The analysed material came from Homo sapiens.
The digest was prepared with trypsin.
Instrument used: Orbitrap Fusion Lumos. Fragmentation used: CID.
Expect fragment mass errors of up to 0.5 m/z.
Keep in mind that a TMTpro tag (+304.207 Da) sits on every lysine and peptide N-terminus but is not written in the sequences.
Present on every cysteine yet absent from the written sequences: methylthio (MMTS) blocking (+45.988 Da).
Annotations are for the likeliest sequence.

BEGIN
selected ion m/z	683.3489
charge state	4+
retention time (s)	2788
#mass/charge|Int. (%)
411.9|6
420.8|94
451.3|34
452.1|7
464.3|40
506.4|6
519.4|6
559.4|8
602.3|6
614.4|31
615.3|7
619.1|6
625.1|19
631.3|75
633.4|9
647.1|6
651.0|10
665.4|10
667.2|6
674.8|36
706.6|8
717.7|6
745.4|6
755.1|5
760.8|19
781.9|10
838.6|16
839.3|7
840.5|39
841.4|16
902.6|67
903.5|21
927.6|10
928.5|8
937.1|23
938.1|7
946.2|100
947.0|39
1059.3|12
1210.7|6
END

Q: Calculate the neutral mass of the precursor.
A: Result 2729.366 Da; calc: (m/z − 1.00728) × 4.

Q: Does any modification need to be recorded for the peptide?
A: Yes. Modification(s): oxidation on M7 and oxidation on M9.

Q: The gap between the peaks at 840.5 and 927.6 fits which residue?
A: The match is serine (S): gap 87.1, residue mass 87.0.

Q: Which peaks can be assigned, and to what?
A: 420.8: y4 2+ | 451.3: y1 | 452.1: y1 isotope | 464.3: y5 2+ | 506.4: b6 2+ | 614.4: y2 | 615.3: y2 isotope | 717.7: b9 2+ | 781.9: b10 2+ | 838.6: b11 2+ | 840.5: y4 | 841.4: y4 isotope | 902.6: b12 2+ | 927.6: y5 | 928.5: y5 isotope | 937.1: b13-H2O 2+ | 946.2: b13 2+ | 1059.3: b15 2+

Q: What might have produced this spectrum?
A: HQELQAM[Oxidation]QM[Oxidation]ELQSPEYK
Confidence: 99%
Other possibilities: n/a

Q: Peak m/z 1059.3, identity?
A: m/z 1059.3 is labelled b15 2+, which refers to the first 15 residues (HQELQAMQMELQSPE), charge 2+.